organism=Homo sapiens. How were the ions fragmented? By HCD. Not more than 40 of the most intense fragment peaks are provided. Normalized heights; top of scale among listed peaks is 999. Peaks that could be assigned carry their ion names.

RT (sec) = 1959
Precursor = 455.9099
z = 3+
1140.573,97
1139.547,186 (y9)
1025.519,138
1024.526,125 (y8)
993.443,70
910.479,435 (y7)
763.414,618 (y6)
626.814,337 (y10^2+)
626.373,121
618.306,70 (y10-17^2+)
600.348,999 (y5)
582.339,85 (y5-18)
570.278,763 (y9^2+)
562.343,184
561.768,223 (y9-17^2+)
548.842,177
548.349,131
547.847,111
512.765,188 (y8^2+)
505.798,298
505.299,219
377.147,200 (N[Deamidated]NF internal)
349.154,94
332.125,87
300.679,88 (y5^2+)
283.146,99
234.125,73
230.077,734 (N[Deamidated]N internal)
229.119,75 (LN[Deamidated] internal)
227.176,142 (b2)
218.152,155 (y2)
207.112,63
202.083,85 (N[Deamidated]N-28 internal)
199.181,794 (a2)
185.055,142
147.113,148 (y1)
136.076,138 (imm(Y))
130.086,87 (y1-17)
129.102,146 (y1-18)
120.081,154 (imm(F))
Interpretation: LLN[Deamidated]NFYPREAK - very likely, 95%
Backbone bonds with an ion: 8 of 10 | Observed mass: 1364.708 Da | Residues whose order the peaks leave open: P7-E9